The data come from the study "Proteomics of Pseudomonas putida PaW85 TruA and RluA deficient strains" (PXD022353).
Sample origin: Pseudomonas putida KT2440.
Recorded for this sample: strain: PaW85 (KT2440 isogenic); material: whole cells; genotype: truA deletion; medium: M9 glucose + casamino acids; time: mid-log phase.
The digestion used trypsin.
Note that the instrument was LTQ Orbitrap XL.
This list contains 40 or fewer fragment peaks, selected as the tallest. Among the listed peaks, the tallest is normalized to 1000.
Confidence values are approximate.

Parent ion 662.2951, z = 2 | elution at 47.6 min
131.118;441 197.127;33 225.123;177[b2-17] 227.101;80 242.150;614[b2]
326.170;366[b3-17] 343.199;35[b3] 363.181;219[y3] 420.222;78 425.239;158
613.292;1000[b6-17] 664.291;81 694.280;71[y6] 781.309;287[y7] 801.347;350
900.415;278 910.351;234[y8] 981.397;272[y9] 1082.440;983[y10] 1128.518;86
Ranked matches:
1) LQTAESSEDGMR, 99%
Modifications: none
Chemical formula: C51H86N16O23S
Share of listed intensity explained: 73%
Cleavages seen: 6 of 11
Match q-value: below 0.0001
Source protein: DNA topoisomerase 1 (topA, Q88KZ9)
Taxon: Pseudomonas putida
Measured neutral mass: 1322.576 Da
Probably co-isolated: VPEVVHEDGTSR, 2+, precursor 662.83. Ions: b2 (197.127) | y4 (420.222) | b4 (425.239) | y6 (664.291) | y7 (801.347) | y8 (900.415)